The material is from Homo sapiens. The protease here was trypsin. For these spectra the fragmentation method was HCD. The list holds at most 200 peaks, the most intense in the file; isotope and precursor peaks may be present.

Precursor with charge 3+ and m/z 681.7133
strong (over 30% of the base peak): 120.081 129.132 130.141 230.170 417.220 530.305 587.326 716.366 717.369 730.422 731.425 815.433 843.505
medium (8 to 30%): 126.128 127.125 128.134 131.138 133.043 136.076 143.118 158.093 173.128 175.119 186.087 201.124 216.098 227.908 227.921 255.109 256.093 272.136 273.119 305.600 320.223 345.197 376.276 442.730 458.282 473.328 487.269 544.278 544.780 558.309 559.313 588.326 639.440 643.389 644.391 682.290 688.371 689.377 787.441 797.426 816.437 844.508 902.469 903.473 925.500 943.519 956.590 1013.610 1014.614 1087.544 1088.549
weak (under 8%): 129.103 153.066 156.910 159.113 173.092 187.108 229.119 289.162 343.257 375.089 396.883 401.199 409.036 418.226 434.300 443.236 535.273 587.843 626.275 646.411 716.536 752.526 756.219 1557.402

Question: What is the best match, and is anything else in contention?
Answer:
1) [+229.1629]-DIEEVSQGLLSLLGANR (firm)

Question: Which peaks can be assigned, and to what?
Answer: y1 175.119, y2 289.162, y4 417.220, y5 530.305, y6 643.389, y7 730.422, y8 843.505, y9 956.590, y10 1013.610, b1 345.197, b2 458.282, b3 587.326, b4 716.366, b5 815.433, b6 902.469, b8 1087.544, y1-NH3 158.093, y2-NH3 272.136, b5-H2O 797.426, a4 688.371, a5 787.441, internal-VS-CO 159.113, internal-LS-CO 173.128, internal-QG 186.087, internal-VS 187.108, internal-LS 201.124, internal-SQ 216.098, internal-EV 229.119, internal-SQG-H2O 255.109, internal-SQG 273.119, intact tag 230.170, reporter 126.128, reporter 127.125, reporter 128.134, reporter 129.132, reporter 130.141, reporter 131.138, y4 isotope 418.226, b3 isotope 588.326, y6 isotope 644.391, b4 isotope 717.369, y7 isotope 731.425, b5 isotope 816.437, y8 isotope 844.508, b6 isotope 903.473, y10 isotope 1014.614, b8 isotope 1088.549

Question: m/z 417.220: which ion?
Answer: Ion: y4. m/z: 417.220. Corresponds to the last 4 residues (GANR), charge 1+.

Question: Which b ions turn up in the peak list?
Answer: b1, b2, b3, b4, b5, b6 and b8.